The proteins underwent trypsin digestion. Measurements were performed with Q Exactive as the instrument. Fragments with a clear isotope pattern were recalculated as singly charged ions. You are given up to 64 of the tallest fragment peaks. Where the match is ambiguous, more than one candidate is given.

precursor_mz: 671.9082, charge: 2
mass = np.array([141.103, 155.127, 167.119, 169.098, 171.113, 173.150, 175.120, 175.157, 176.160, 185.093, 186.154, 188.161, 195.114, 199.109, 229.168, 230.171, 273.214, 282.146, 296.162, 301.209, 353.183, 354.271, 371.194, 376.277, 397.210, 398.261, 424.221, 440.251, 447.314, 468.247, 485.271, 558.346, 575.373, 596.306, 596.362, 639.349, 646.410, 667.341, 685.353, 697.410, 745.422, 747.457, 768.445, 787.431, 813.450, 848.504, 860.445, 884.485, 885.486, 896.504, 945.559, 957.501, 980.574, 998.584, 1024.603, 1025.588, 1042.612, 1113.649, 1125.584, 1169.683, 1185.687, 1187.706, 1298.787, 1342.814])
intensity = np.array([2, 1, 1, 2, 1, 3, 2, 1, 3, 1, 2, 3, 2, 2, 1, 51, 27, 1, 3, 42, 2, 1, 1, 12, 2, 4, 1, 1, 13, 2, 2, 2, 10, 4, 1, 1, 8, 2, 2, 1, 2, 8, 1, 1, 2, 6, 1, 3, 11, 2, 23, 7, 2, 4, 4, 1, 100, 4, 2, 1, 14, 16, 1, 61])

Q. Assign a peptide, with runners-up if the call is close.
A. (tmt)-APPTTAQAK(tmt), 99%

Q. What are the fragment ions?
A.
1042.612 y8
1342.814 prec
230.171 cleaved tag
301.209 b1
273.214 a1
945.559 y7
447.314 y2
376.277 y1
575.373 y3
747.457 y5
646.410 y4
848.504 y6
398.261 b2
1024.603 y8-H2O
596.306 int. PPTTAQ
296.162 int. PPT
397.210 int. PPTT
896.504 b7
199.109 int. PT
468.247 int. PPTTA
558.346 y3-NH3
195.114 int. PP
171.113 int. PT-CO
167.119 int. PP-CO
596.362 b4
768.445 b6
697.410 b5
1025.588 y8-NH3
371.194 int. PTTA

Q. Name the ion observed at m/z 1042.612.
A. The ion at m/z 1042.612 is y8, corresponding to the last 8 residues (PPTTAQAK), charge 1+.

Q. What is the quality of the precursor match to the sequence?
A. Compared with the calculated m/z (671.9084), the error amounts to -0.3 ppm.

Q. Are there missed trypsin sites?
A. Zero missed sites.